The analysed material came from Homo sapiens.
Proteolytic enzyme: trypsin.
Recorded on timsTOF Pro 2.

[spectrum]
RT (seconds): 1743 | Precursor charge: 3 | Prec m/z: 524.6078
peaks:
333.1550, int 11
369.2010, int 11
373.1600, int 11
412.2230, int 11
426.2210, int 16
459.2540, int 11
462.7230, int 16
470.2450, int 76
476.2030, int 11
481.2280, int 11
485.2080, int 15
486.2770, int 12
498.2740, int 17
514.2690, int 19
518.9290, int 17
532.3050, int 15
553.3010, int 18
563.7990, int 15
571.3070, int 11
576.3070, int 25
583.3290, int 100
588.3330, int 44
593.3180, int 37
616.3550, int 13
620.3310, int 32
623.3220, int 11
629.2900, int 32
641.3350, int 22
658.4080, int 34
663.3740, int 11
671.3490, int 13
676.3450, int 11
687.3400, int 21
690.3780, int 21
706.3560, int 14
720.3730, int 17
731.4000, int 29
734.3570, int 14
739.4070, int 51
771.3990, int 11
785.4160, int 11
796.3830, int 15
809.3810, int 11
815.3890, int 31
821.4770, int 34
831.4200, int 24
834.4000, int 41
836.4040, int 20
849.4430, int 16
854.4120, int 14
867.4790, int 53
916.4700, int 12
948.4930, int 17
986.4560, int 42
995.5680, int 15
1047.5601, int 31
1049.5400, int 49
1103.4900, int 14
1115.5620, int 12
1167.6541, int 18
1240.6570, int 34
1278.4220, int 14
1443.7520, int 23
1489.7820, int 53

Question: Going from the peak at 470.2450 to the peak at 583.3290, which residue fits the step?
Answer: The two peaks differ by 113.0840; this matches leucine or isoleucine (L/I), residue mass 113.0841.

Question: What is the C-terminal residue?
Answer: That is arginine (R).

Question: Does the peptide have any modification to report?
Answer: Yes. Mods: oxidation on M5.

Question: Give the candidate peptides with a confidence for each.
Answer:
- QGFPM(ox)KQGVLTHGR | 0.99

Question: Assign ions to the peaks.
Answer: 583.3290 is y5 | 470.2450 is y4 | 867.4790 is y8 | 739.4070 is y7 | 588.3330 is y11-CH4SO²⁺ | 620.3310 is y11²⁺ | 815.3890 is b7-H2O | 1443.7520 is y13 | 641.3350 is b6-CH4SO | 518.9290 is p-NH3³⁺ | 995.5680 is y9 | 369.2010 is y3 | 333.1550 is b3

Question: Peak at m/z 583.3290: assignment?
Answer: For m/z 583.3290, the assignment is y5: the last 5 residues (LTHGR), charge 1+.

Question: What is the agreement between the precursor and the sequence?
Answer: Error in ppm: -1.4 (calculated m/z 524.6086).